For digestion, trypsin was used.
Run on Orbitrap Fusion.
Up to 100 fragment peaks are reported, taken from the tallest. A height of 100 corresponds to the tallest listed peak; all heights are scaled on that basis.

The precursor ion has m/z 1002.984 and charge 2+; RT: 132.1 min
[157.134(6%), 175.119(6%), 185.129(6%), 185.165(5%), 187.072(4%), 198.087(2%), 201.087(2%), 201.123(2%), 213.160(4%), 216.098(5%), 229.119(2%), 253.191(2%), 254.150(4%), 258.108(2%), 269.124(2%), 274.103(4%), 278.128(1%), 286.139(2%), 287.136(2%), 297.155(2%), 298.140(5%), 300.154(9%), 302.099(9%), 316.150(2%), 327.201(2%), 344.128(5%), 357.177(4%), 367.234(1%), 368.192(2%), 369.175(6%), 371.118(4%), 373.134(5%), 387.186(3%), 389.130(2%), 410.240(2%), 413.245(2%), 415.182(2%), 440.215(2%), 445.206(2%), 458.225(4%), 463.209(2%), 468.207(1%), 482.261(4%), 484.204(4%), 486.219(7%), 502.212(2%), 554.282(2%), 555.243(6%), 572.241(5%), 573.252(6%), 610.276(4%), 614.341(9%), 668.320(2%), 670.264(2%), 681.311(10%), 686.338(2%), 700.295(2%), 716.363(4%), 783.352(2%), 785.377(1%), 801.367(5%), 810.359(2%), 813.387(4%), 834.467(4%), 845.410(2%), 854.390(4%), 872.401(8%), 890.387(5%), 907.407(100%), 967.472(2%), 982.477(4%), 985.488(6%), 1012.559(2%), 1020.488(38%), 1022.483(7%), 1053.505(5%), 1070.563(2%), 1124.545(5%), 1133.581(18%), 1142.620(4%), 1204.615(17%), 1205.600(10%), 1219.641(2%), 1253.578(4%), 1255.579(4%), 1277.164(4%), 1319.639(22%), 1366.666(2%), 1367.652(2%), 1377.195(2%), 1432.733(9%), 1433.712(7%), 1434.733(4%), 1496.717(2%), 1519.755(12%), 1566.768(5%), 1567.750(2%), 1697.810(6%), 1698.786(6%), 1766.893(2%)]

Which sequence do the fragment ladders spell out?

A precursor at m/z 1002.984 with charge 2+ means a neutral mass of 2003.953 Da.

y series (read from the C-terminus; start 19.018, water plus a proton):
y1 175.119: +156.101 = R
y2 278.128: +103.009 = C
y4 463.209: +185.081 = tentatively A + N, or G + Q, order unknown
y5 610.276: +147.067 = F
y6 681.311: +71.035 = A
y7 810.359: +129.048 = E
y8 907.407: +97.048 = P
y9 1020.488: +113.081 = L/I
y10 1133.581: +113.093 = L/I
y11 1204.615: +71.034 = A
y12 1319.639: +115.024 = D
y13 1432.733: +113.094 = L/I
y14 1519.755: +87.022 = S
From the last y ion to the whole peptide (MH+): 485.21 = a gap (residues unknown)

We read the b series from the N-terminus, starting from a proton (1.007):
b2 185.129: +184.122 = tentatively A + L/I, order unknown
b3 300.154: +115.025 = D
b4 357.177: +57.023 = G
b5 486.219: +129.042 = E
b6 573.252: +87.033 = S
b7 686.338: +113.086 = L/I
b8 801.367: +115.029 = D
b9 872.401: +71.034 = A
b10 985.488: +113.087 = L/I

These singly charged ions give only part of the sequence: {184.122}DGESLDALLPEAF{185.081}CR. L = Leu or Ile.

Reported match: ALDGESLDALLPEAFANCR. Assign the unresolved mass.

AL weighs 184.121, for the gap of 184.122.
AN weighs 185.080, for the gap of 185.081.
The peptide's calculated mass is 2003.962 Da.

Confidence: very high, 99%
Interpreted peaks: 157.134 (a(2)), 175.119 (y(1)), 185.129 (b(2)), 187.072 (int. GE), 201.087 (int. EA), 201.123 (int. SL), 229.119 (int. LD), 274.103 (int. GES), 278.128 (y(2)), 286.139 (int. LDG), 298.140 (int. PEA), 300.154 (b(3)), 302.099 (int. DGE), 316.150 (int. SLD), 357.177 (b(4)), 387.186 (int. GESL), 389.130 (int. DGES), 415.182 (int. LDGE), 445.206 (int. PEAF), 458.225 (a(5)), 463.209 (y(4)), 468.207 (b(5)-H2O), 486.219 (b(5)), 555.243 (b(6)-H2O), 573.252 (b(6)), 610.276 (y(5)), 668.320 (b(7)-H2O), 681.311 (y(6)), 686.338 (b(7)), 783.352 (b(8)-H2O), 801.367 (b(8)), 810.359 (y(7)), 854.390 (b(9)-H2O), 872.401 (b(9)), 890.387 (y(8)-NH3), 907.407 (y(8)), 967.472 (y(18)^2+), 985.488 (b(10)), 1020.488 (y(9)), 1133.581 (y(10)), 1204.615 (y(11)), 1319.639 (y(12)), 1432.733 (y(13)), 1519.755 (y(14))